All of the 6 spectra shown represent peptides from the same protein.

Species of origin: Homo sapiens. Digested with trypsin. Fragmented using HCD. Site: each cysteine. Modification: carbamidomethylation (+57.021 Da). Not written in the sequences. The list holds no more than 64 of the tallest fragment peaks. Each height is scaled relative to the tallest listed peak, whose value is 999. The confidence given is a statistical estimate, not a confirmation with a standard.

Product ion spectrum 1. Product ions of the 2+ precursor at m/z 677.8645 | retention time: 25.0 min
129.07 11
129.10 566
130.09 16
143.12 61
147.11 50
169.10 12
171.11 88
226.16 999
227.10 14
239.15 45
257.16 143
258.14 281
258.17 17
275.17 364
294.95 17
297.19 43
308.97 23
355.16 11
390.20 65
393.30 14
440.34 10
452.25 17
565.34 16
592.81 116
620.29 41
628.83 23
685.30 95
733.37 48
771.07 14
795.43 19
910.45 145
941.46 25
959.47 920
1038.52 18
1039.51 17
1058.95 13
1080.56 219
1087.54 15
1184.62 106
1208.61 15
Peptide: VAPKPELTEDQK
Match confidence: 99%
Identified fragments: 147.11 y1; 275.17 y2; 390.20 y3; 620.29 y5; 733.37 y6; 959.47 y8; 1184.62 y10; 592.81 y10²⁺; 171.11 b2; 1080.56 b10; 1208.61 b11; 129.10 y1-H2O; 130.09 y1-NH3; 257.16 y2-H2O; 258.14 y2-NH3; 941.46 y8-H2O; 143.12 a2; 169.10 int AP; 226.16 int PK; 227.10 int PE; 297.19 int APK; 452.25 int PKPE; 565.34 int PKPEL; 685.30 int PELTED

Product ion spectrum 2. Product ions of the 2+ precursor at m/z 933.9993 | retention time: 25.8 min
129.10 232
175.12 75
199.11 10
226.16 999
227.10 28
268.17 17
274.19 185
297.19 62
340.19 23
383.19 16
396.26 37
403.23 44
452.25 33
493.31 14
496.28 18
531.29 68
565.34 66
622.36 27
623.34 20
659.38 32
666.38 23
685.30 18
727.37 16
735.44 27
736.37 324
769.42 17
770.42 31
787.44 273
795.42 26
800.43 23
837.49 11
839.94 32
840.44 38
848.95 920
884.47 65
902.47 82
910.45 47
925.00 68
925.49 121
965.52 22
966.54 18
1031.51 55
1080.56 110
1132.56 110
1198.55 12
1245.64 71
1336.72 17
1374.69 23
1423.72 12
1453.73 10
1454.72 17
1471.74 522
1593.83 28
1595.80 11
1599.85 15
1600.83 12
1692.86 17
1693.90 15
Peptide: VAPKPELTEDQKQEVR
Match confidence: 99%
Identified fragments: 175.12 y1; 274.19 y2; 403.23 y3; 531.29 y4; 659.38 y5; 787.44 y6; 902.47 y7; 1031.51 y8; 1132.56 y9; 1245.64 y10; 1374.69 y11; 1471.74 y12; 736.37 y12²⁺; 800.43 y13²⁺; 848.95 y14²⁺; 884.47 y15²⁺; 268.17 b3; 396.26 b4; 493.31 b5; 622.36 b6; 735.44 b7; 965.52 b9; 1080.56 b10; 1336.72 b12; 769.42 y6-H2O; 770.42 y6-NH3; 1453.73 y12-H2O; 1454.72 y12-NH3; 727.37 y12-H2O²⁺; 839.94 y14-H2O²⁺; 840.44 y14-NH3²⁺; 925.00 p-H2O²⁺; 925.49 p-NH3²⁺; 199.11 int PE-CO; 226.16 int PK; 227.10 int PE; 297.19 int APK; 340.19 int PEL; 452.25 int PKPE; 565.34 int PKPEL; 666.38 int PKPELT; 685.30 int PELTED

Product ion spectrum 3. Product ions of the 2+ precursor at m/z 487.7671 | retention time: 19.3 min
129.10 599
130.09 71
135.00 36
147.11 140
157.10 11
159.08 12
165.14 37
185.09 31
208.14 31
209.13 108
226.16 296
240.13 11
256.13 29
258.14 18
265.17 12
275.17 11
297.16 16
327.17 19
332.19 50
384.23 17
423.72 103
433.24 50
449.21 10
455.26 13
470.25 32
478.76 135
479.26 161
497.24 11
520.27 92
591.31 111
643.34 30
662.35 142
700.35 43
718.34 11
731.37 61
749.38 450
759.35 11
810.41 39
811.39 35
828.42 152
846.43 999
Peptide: KPSAASTGQK
Match confidence: 99%
Identified fragments: 147.11 y1; 275.17 y2; 332.19 y3; 433.24 y4; 520.27 y5; 591.31 y6; 662.35 y7; 749.38 y8; 846.43 y9; 423.72 y9²⁺; 226.16 b2; 384.23 b4; 455.26 b5; 643.34 b7; 828.42 b9; 129.10 y1-H2O; 130.09 y1-NH3; 258.14 y2-NH3; 731.37 y8-H2O; 208.14 b2-H2O; 209.13 b2-NH3; 810.41 b9-H2O; 811.39 b9-NH3; 478.76 p-H2O²⁺; 479.26 p-NH3²⁺; 157.10 int PS-CO; 159.08 int SA; 185.09 int PS; 256.13 int PSA; 327.17 int PSAA

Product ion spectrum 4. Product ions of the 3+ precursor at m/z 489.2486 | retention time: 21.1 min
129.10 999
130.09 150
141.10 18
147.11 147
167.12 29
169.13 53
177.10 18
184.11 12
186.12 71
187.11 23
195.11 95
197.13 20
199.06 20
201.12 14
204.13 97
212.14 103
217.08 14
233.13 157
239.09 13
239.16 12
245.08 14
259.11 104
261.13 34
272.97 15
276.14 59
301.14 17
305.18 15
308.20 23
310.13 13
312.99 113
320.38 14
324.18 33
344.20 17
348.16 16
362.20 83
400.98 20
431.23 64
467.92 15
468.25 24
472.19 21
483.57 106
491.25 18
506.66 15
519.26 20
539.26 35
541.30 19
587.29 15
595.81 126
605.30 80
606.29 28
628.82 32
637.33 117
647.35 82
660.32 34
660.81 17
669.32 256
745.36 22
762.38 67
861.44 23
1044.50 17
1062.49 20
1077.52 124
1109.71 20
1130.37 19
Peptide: KM[Oxidation]ISEVDREGTGK
Match confidence: 99%
Identified fragments: 147.11 y1; 204.13 y2; 305.18 y3; 362.20 y4; 491.25 y5; 647.35 y6; 324.18 y6²⁺; 762.38 y7; 861.44 y8; 431.23 y8²⁺; 1077.52 y10; 539.26 y10²⁺; 595.81 y11²⁺; 669.32 y12²⁺; 276.14 b2; 195.11 b3²⁺; 605.30 b5; 660.32 b12²⁺; 129.10 y1-H2O; 130.09 y1-NH3; 186.12 y2-H2O; 187.11 y2-NH3; 344.20 y4-H2O; 660.81 y12-NH3²⁺; 212.14 b2-CH4SO; 259.11 b2-NH3; 541.30 b5-CH4SO; 587.29 b5-H2O; 467.92 p-CH4SO³⁺; 483.57 p-NH3³⁺; 201.12 int IS; 217.08 int SE; 233.13 int M[Oxidation]I-CO; 261.13 int M[Oxidation]I; 348.16 int M[Oxidation]IS; 468.25 p-CH4SO³⁺ iso1

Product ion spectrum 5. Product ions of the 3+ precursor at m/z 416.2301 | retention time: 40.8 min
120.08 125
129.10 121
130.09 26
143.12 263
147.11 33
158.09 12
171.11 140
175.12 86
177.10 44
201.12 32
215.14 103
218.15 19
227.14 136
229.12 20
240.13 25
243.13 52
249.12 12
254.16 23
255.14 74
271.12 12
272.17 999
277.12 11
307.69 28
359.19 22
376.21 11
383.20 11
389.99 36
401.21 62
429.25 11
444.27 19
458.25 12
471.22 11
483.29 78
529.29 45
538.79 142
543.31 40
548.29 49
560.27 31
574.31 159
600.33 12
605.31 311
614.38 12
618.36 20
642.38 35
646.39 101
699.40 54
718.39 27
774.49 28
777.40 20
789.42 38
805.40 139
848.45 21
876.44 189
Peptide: VAMRALGFEPR
Match confidence: 99%
Identified fragments: 175.12 y1; 272.17 y2; 401.21 y3; 548.29 y4; 605.31 y5; 718.39 y6; 789.42 y7; 538.79 y9²⁺; 574.31 y10²⁺; 171.11 b2; 458.25 b4; 529.29 b5; 642.38 b6; 699.40 b7; 158.09 y1-NH3; 254.16 y2-H2O; 255.14 y2-NH3; 383.20 y3-H2O; 143.12 a2; 614.38 a6; 249.12 int FE-CO; 277.12 int FE; 359.19 int AMR; 120.08 F immonium

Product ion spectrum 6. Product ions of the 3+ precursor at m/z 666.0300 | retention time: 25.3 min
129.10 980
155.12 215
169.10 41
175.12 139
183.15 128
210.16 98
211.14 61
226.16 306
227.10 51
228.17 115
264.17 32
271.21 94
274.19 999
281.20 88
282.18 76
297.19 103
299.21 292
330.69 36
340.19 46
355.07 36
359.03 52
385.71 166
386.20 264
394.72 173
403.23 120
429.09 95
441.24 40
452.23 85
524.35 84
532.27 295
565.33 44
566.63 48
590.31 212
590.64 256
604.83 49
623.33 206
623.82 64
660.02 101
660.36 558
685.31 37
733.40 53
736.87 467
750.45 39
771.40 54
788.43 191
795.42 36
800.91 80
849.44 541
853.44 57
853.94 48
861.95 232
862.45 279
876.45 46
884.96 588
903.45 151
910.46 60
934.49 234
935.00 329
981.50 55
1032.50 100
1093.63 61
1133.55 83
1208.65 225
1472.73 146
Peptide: KVAPKPELTEDQKQ[Deamidated]EVR
Match confidence: 99%
Identified fragments: 175.12 y1; 274.19 y2; 403.23 y3; 532.27 y4; 330.69 y5²⁺; 788.43 y6; 394.72 y6²⁺; 903.45 y7; 452.23 y7²⁺; 1032.50 y8; 1133.55 y9; 623.82 y10²⁺; 1472.73 y12; 736.87 y12²⁺; 800.91 y13²⁺; 849.44 y14²⁺; 566.63 y14³⁺; 884.96 y15²⁺; 590.31 y15³⁺; 934.49 y16²⁺; 623.33 y16³⁺; 228.17 b2; 299.21 b3; 524.35 b5; 750.45 b7; 1093.63 b10; 1208.65 b11; 604.83 b11²⁺; 861.95 b15²⁺; 386.20 y3-NH3; 771.40 y6-NH3; 385.71 y6-H2O²⁺; 876.45 y15-NH3²⁺; 210.16 b2-H2O; 211.14 b2-NH3; 281.20 b3-H2O; 282.18 b3-NH3; 853.44 b15-NH3²⁺; 271.21 a3; 660.02 p-H2O³⁺; 169.10 int AP; 226.16 int PK; 227.10 int PE; 297.19 int APK; 340.19 int PEL; 441.24 int PELT; 565.33 int PKPEL; 685.31 int PELTED; 590.64 y15³⁺ iso1; 862.45 b15²⁺ iso1; 935.00 y16²⁺ iso1

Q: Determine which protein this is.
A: Centrin-1 (CETN1, Q12798).

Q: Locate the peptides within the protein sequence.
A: KPSAASTGQK (7-16), KVAPKPELTEDQKQEVR (18-34), VAPKPELTEDQK (19-30), VAPKPELTEDQKQEVR (19-34), VAMRALGFEPR (55-65), KMISEVDREGTGK (71-83).

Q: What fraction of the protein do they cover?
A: Of the 172 residues in the protein, the peptides cover 51, or 30%.